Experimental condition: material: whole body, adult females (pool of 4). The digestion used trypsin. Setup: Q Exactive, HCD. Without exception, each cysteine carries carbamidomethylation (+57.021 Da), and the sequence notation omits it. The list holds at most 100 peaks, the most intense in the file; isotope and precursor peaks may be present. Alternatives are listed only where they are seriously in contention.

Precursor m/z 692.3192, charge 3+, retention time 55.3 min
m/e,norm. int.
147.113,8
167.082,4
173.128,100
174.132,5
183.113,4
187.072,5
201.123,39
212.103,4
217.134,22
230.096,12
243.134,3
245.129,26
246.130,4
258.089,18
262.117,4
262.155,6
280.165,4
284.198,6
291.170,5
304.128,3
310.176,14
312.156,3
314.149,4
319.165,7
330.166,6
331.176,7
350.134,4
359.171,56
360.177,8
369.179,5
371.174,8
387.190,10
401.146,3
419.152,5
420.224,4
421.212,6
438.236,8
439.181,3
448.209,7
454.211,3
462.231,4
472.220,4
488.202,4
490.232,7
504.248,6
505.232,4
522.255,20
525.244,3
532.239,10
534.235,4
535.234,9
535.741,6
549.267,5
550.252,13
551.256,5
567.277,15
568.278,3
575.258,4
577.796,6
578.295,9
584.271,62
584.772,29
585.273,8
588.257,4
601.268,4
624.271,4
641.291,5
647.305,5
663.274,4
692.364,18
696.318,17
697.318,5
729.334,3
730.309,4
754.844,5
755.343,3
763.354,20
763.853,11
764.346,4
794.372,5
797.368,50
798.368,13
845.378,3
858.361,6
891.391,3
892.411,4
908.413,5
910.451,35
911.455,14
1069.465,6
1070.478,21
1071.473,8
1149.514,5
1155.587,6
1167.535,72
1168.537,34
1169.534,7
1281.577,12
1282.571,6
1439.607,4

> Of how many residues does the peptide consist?
Residue count: 17.

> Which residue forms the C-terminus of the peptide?
It is lysine (K).

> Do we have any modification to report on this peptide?
Modifications to report: none.

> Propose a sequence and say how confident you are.
1) SLEGYPFNPCLTEEQYK (99%)

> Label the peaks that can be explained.
147.113 -> y1, 310.176 -> y2, 438.236 -> y3, 567.277 -> y4, 696.318 -> y5, 797.368 -> y6, 910.451 -> y7, 1070.478 -> y8, 1167.535 -> y9, 584.271 -> y9++, 1281.577 -> y10, 641.291 -> y10++, 763.354 -> y12++, 201.123 -> b2, 330.166 -> b3, 387.190 -> b4, 550.252 -> b5, 647.305 -> b6, 794.372 -> b7, 908.413 -> b8, 420.224 -> y3-H2O, 421.212 -> y3-NH3, 549.267 -> y4-H2O, 1149.514 -> y9-H2O, 754.844 -> y12-NH3++, 183.113 -> b2-H2O, 312.156 -> b3-H2O, 369.179 -> b4-H2O, 532.239 -> b5-H2O, 891.391 -> b8-NH3, 173.128 -> a2, 522.255 -> a5, 187.072 -> internal EG, 212.103 -> internal NP, 217.134 -> internal PF-CO, 230.096 -> internal PC-CO, 243.134 -> internal LE, 245.129 -> internal PF, 258.089 -> internal PC, 262.117 -> internal FN, 350.134 -> internal EGY, 359.171 -> internal PFN, 371.174 -> internal PCL, 472.220 -> internal PCLT, 488.202 -> internal TEEQ, 601.268 -> internal PCLTE, 729.334 -> internal PFNPCL, 730.309 -> internal PCLTEE, 174.132 -> a2 M+1, 246.130 -> internal PF M+1, 360.177 -> internal PFN M+1, 551.256 -> b5 M+1, 568.278 -> y4 M+1, 584.772 -> y9++ M+1, 585.273 -> y9++ M+2, 697.318 -> y5 M+1, 755.343 -> y12-NH3++ M+1, 763.853 -> y12++ M+1, 798.368 -> y6 M+1, 911.455 -> y7 M+1, 1071.473 -> y8 M+1, 1168.537 -> y9 M+1, 1169.534 -> y9 M+2, 1282.571 -> y10 M+1

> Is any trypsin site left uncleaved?
No missed sites.